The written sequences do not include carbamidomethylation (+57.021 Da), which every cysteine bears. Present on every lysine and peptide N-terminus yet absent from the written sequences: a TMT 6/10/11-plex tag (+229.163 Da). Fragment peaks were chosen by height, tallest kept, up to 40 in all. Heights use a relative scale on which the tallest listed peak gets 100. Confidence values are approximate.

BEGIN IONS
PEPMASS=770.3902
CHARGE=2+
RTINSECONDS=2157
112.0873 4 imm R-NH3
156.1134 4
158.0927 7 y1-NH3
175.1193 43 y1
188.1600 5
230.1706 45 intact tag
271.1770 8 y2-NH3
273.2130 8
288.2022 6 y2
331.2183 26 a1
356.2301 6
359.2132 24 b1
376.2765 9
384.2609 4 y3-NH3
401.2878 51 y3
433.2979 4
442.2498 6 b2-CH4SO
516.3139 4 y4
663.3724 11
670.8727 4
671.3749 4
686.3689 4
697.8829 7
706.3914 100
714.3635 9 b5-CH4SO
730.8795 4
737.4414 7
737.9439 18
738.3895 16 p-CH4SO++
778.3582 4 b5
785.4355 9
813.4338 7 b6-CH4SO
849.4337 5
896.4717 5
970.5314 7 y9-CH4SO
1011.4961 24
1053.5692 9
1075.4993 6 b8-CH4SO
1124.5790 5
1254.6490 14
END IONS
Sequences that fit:
#1 EM(ox)GNTVM(ox)DIIR - 99%
PTMs: oxidation on M2 and oxidation on M7 | Monoisotopic mass: 1538.7636 Da | Share of listed intensity explained: 51% | Protein match: CD82 antigen (Cd82, P40237) | Location: 116-126 | Protein's organism: Mus musculus | Residues the ladder does not order: M2-T5, V6-M7

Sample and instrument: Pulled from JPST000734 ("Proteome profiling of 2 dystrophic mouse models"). Organism of origin: Mus musculus. Sample details: strain: C57BL/6 background; material: tibialis anterior muscle; health: mixed: healthy and Duchenne muscular dystrophy models; multiplexed genotypes: wild type, mdx, mdx52 (3 mice each); fraction: IEF fraction 33. Cleavage enzyme: trypsin. Fragment spectra were generated by HCD and measured on Q Exactive.